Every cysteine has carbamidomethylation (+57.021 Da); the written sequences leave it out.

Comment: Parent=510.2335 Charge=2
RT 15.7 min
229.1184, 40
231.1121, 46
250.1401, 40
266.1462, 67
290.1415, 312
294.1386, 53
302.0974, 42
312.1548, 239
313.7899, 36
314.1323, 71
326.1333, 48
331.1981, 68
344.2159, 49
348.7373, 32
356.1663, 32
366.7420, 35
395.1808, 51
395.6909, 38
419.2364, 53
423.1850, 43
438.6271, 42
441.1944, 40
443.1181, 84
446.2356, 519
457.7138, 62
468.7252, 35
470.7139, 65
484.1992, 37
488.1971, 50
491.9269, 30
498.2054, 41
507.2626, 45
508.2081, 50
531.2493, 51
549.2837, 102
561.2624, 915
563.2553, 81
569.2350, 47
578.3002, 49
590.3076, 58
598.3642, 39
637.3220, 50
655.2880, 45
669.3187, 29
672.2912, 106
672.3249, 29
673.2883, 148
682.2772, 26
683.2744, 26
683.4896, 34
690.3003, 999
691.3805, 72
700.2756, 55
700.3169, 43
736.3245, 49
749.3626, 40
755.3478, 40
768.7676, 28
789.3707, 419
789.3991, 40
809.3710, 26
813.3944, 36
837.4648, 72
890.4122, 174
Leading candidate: ETVEDGVDR
Estimated probability: 0.99
Monoisotopic mass: 1018.4567 Da
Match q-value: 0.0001
Protein: NAD/NADH-dependent eicosanoid dehydrogenase (CCNA_02095, A0A0H3C864)
Location: 311-319
Taxon: Caulobacter vibrioides
Stretches of unproven order: G6-V7, D8-R9
Annotated peaks: 229.1184 -> internal-VE, 290.1415 -> y(2), 302.0974 -> internal-EDG, 312.1548 -> b(3)-18, 395.1808 -> y(7)^2, 441.1944 -> b(4)-18, 446.2356 -> y(4), 561.2624 -> y(5), 672.2912 -> y(6)-18, 673.2883 -> y(6)-17, 690.3003 -> y(6), 789.3707 -> y(7), 890.4122 -> y(8)

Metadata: Sample organism: Caulobacter vibrioides NA1000. Experimental condition: strain: NA1000; medium: PYE. Cleavage enzyme: trypsin. MS/MS acquired on timsTOF Pro.